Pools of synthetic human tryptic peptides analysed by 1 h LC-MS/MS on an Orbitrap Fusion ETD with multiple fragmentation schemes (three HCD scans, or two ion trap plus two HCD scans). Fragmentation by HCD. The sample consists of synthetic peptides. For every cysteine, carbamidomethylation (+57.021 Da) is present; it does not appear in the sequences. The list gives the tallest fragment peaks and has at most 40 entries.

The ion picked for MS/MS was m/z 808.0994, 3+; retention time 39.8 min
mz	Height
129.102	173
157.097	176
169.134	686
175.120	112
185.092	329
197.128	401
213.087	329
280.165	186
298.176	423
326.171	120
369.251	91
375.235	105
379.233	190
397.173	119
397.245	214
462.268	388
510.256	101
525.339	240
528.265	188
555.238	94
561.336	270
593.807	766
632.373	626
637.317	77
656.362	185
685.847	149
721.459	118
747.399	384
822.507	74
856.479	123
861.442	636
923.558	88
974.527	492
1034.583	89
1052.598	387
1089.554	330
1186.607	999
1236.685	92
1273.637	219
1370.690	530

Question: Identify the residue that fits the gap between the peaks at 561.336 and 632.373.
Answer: The spacing comes out at 71.037. That corresponds to alanine (A), residue mass 71.037.

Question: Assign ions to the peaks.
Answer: 175.12 is y1 | 375.24 is y3 | 462.27 is y4 | 561.34 is y5 | 632.37 is y6 | 747.40 is y7 | 861.44 is y8 | 974.53 is y9 | 1089.55 is y10 | 1186.61 is y11 | 593.81 is y11²⁺ | 1273.64 is y12 | 637.32 is y12²⁺ | 1370.69 is y13 | 685.85 is y13²⁺ | 197.13 is b2 | 298.18 is b3 | 397.25 is b4 | 525.34 is b5 | 721.46 is b7 | 822.51 is b8 | 923.56 is b9 | 1052.60 is b10 | 1236.69 is b12 | 280.17 is b3-H2O | 379.23 is b4-H2O | 1034.58 is b10-H2O | 169.13 is a2 | 369.25 is a4 | 157.10 is PS-CO internal | 185.09 is PS internal | 213.09 is PD internal | 326.17 is PDL internal | 397.17 is PSPD internal | 510.26 is PSPDL internal | 528.27 is PVTTE internal | 555.24 is PDLND internal

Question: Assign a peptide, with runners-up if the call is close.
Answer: PVTVKPVTTEPSPDLNDAVSSLR - 99%

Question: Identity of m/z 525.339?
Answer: m/z 525.339 is labelled b5, which refers to the first 5 residues (PVTVK), charge 1+.

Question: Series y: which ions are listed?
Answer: y1, y3, y4, y5, y6, y7, y8, y9, y10, y11, y12 and y13.

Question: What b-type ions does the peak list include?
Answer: b2, b3, b4, b5, b7, b8, b9, b10 and b12.

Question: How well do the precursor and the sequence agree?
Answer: Theoretical m/z 808.0990; mass error +0.5 ppm.